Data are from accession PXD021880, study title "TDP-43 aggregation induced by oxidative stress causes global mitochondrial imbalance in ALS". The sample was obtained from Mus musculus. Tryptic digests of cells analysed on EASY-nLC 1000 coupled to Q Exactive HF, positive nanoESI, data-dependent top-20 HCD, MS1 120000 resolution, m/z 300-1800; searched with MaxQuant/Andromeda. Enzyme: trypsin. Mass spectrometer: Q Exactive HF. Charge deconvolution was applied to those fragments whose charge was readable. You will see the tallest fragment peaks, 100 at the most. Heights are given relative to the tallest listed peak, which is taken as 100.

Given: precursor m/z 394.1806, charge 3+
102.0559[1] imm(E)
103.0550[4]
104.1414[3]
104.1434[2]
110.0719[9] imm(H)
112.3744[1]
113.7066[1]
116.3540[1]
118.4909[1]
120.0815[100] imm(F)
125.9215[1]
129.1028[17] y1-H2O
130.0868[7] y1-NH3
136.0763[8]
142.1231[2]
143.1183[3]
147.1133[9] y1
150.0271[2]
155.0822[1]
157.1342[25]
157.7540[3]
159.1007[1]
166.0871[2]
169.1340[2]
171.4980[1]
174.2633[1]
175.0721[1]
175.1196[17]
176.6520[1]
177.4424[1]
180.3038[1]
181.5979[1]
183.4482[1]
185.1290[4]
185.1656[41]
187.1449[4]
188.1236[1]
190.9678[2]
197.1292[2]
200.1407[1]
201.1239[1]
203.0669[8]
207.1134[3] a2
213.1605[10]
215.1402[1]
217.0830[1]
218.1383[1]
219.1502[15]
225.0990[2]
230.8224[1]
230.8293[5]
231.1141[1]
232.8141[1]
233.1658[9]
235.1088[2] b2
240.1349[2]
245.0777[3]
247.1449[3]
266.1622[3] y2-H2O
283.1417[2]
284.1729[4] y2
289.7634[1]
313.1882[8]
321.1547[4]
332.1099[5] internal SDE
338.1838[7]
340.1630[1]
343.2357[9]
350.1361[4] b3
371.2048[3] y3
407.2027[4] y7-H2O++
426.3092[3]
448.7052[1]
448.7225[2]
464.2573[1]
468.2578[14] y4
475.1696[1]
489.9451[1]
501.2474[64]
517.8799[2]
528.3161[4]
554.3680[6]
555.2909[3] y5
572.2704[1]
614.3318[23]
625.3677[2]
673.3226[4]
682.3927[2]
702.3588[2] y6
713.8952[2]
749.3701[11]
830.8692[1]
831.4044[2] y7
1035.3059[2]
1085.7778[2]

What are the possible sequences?
FSDEFSPSHK
Estimated confidence: confident

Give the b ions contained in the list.
b2 and b3.